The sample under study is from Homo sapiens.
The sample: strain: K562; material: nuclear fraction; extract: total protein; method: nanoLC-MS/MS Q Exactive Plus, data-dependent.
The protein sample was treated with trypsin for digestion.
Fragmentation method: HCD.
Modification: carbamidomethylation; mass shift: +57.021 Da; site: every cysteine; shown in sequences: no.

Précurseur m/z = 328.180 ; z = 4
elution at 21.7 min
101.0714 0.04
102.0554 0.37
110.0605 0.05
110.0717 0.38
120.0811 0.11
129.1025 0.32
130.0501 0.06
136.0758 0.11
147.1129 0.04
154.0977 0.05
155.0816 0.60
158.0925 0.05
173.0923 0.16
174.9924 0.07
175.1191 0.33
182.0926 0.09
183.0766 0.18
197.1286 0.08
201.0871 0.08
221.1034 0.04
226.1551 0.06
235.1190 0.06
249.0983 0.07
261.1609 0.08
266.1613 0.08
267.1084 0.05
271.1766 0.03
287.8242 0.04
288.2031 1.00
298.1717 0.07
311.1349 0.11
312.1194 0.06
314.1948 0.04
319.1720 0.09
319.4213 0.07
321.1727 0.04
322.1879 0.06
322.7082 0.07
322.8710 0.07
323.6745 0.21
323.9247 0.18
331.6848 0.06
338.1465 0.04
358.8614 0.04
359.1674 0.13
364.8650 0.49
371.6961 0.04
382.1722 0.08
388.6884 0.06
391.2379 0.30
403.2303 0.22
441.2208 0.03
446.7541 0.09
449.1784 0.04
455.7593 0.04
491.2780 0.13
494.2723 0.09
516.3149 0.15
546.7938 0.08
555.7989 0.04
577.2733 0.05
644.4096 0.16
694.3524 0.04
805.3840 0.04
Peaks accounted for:
- y_1 +R, 175.1191
- y_2 +L, 288.2031
- y_3 +D, 403.2303
- y_4 +I, 516.3149
- y_5 +K, 644.4096
- y_5^2+, 322.7082
- y_6^2+ +H, 391.2379
- y_6^3+, 261.1609
- y_7^2+ +E, 455.7593
- y_8^2+ +A, 491.2780
- y_9^2+ +E, 555.7989
- y_1-17, 158.0925
- y_2-17, 271.1766
- y_5-17^2+, 314.1948
- y_7-18^2+, 446.7541
- y_9-18^2+, 546.7938
- b_2-18, 182.0926
- b_2-17, 183.0766
- b_3-18, 311.1349
- b_3-17, 312.1194
- b_4-18, 382.1722
- b_7-18^2+, 388.6884
- a_1, 101.0714
- p-18^4+, 323.6745
- internal AE-28, 173.0923
- internal AE, 201.0871
- internal EH-18, 249.0983
- internal HK, 266.1613
- internal EH, 267.1084
- internal AEH, 338.1465
- internal HKID, 494.2723
- E immonium, 102.0554
- H immonium, 110.0717
- p-18^4+ isotope, 323.9247
First choice: QAEAEHKIDLR (confidence 0.90)
Explained intensity: 63%
Protein: Catechol O-methyltransferase domain-containing protein 1 (COMTD1, Q86VU5)
Taxon: Homo sapiens
Neutral mass: 1308.691 Da